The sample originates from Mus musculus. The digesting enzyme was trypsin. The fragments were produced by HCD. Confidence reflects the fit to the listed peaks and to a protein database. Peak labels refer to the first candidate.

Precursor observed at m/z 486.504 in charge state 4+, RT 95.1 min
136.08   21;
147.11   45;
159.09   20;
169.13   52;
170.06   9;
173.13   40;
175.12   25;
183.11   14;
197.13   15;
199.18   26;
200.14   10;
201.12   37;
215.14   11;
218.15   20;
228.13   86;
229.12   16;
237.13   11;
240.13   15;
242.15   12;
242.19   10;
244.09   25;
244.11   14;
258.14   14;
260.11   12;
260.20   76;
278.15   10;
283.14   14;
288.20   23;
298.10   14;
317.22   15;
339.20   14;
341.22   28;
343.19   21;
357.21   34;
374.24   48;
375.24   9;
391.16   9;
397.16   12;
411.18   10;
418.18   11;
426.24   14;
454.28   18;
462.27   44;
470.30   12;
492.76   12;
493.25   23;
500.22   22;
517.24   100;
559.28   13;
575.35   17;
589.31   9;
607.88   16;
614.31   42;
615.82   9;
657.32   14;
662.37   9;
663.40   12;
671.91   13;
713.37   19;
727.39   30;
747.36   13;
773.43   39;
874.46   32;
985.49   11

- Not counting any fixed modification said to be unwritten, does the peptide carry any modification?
  Yes, it carries carbamidomethylation on C4 and carbamidomethylation on C12.

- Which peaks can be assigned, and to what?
  147.11,y1
218.15,y2
317.22,y3
454.28,y4
727.39,y6
874.46,y7
559.28,y9++
615.82,y10++
258.14,b2
357.21,b3
517.24,b4
713.37,b6
200.14,y2-H2O
201.12,y2-NH3
985.49,y8-NH3
493.25,y8-NH3++
240.13,b2-H2O
339.20,b3-H2O
500.22,b4-NH3
391.16,internal DQF
397.16,internal C[Carbamidomethyl]HV
411.18,internal LC[Carbamidomethyl]H

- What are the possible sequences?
  #1 KEVC[Carbamidomethyl]PVLDQFLC[Carbamidomethyl]HVAK (prob. 99%)

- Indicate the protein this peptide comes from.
  Serine/threonine-protein phosphatase 4 regulatory subunit 2 (Ppp4r2, Q0VGB7), residues 19 to 34.

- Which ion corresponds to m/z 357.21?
  m/z 357.21 is b3: the first 3 residues (KEV), charge 1+.

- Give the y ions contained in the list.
  y1, y2, y3, y4, y6, y7, y9 and y10.

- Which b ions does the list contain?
  b2, b3, b4 and b6.